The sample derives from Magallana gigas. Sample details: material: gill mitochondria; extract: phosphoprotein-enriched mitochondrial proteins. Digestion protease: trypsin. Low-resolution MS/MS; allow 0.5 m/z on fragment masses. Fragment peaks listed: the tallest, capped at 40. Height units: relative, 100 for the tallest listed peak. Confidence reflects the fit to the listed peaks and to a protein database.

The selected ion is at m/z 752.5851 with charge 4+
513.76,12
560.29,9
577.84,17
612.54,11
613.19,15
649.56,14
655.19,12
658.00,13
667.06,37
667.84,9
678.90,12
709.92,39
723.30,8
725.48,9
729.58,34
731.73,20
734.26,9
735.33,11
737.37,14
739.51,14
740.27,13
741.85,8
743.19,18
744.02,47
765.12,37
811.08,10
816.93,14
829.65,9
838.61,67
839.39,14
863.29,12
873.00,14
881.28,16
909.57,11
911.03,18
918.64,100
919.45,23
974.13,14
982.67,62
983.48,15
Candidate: MQNADYGTYQC(cam)FATNDYGTSLSKPFK 0.90
PTMs: carbamidomethylation on C11
Mass error: -1.7 ppm
Explained intensity: 46%
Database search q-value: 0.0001
Fragment assignments:
513.76,12 unknown
560.29,9 b_5
577.84,17 unknown
612.54,11 unknown
613.19,15 unknown
649.56,14 unknown
655.19,12 unknown
658.00,13 unknown
667.06,37 unknown
667.84,9 unknown
678.90,12 unknown
709.92,39 y_18^3
723.30,8 b_6
725.48,9 unknown
729.58,34 y_13^2
731.73,20 unknown
734.26,9 unknown
735.33,11 unknown
737.37,14 unknown
739.51,14 unknown
740.27,13 unknown
741.85,8 unknown
743.19,18 unknown
744.02,47 unknown
765.12,37 y_14^2
811.08,10 unknown
816.93,14 unknown
829.65,9 unknown
838.61,67 y_15^2
839.39,14 unknown
863.29,12 b_8-H2O
873.00,14 unknown
881.28,16 b_8
909.57,11 unknown
911.03,18 unknown
918.64,100 y_16^2
919.45,23 unknown
974.13,14 unknown
982.67,62 y_17^2
983.48,15 unknown